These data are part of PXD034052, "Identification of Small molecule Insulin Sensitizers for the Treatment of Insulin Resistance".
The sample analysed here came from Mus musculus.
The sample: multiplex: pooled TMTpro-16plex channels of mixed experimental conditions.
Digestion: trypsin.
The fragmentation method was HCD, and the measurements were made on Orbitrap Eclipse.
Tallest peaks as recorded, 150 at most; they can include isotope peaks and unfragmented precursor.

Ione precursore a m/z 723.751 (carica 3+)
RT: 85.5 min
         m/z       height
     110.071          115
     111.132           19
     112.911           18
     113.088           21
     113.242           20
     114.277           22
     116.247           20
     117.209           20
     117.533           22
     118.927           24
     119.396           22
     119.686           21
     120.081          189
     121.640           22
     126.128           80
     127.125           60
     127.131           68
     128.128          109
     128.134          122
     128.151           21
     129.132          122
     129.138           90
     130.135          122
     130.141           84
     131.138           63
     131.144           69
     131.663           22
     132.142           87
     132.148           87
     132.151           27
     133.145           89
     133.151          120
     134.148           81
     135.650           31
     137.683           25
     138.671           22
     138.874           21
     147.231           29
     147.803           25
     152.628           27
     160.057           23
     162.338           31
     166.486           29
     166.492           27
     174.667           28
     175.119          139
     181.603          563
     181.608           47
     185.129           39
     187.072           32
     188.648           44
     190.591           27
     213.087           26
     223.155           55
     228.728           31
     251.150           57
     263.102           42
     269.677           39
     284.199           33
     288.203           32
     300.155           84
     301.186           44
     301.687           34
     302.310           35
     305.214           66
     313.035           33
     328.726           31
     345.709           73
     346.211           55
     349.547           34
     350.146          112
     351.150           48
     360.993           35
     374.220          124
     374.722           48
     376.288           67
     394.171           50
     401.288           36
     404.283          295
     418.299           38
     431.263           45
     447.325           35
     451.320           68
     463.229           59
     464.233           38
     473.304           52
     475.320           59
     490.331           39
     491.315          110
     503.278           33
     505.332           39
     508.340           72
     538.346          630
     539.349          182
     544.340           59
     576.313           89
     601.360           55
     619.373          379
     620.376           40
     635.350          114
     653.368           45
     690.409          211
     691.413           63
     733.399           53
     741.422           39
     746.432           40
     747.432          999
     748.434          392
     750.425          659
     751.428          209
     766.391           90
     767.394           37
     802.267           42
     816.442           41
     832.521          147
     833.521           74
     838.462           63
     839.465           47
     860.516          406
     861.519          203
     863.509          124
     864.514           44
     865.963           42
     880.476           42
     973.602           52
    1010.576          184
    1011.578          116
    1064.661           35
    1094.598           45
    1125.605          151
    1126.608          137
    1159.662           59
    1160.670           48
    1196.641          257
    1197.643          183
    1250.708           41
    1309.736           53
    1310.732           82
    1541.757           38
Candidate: [TMTpro]-VSQAGLLADFIPDHLLR, 99%
Modified residues: a TMTpro tag on the N-terminus
Calculated mass: 2168.2278 Da
Explained intensity: 75%
Protein's organism: Mus musculus
Observed mass: 2168.231 Da
Specificity: one end was not made by the enzyme
Identified fragments: {"747.432": "b5", "750.425": "y6", "538.346": "y4", "860.516": "b6", "748.434": "b5 iso1", "619.373": "b3", "404.283": "b1", "1196.641": "y10", "690.409": "b4", "751.428": "y6 iso1", "861.519": "b6 iso1", "120.081": "imm(F)", "1010.576": "y8", "1197.643": "y10 iso1", "539.349": "y4 iso1", "1125.605": "y9", "832.521": "a6", "175.119": "y1", "1126.608": "y9 iso1", "863.509": "y7", "129.132": "tag reporter", "128.134": "tag reporter", "130.135": "tag reporter", "133.151": "tag reporter", "1011.578": "y8 iso1", "110.071": "imm(H)", "350.146": "internal PDH", "491.315": "b2", "128.128": "tag reporter", "129.138": "tag reporter", "133.145": "tag reporter", "576.313": "internal PDHLL", "132.148": "tag reporter", "132.142": "tag reporter", "130.141": "tag reporter", "300.155": "internal LAD", "1310.732": "y11 iso1", "134.148": "tag reporter", "126.128": "tag reporter", "833.521": "a6 iso1", "131.144": "tag reporter", "127.131": "tag reporter", "376.288": "a1", "305.214": "tag ion", "691.413": "b4 iso1", "131.138": "tag reporter", "127.125": "tag reporter", "463.229": "internal IPDH", "1159.662": "b9", "251.150": "internal HL", "223.155": "internal HL-CO", "601.360": "b3-H2O", "1309.736": "y11", "733.399": "y6-NH3", "473.304": "b2-H2O", "973.602": "b7", "1160.670": "b9 iso1", "351.150": "internal PDH iso1", "653.368": "y5", "864.514": "y7 iso1", "263.102": "internal DF", "620.376": "b3 iso1", "185.129": "internal LA", "269.677": "y4^2+", "464.233": "internal IPDH iso1", "401.288": "y3", "284.199": "internal GLL", "288.203": "y2", "187.072": "internal AD", "132.151": "tag reporter", "213.087": "internal PD"}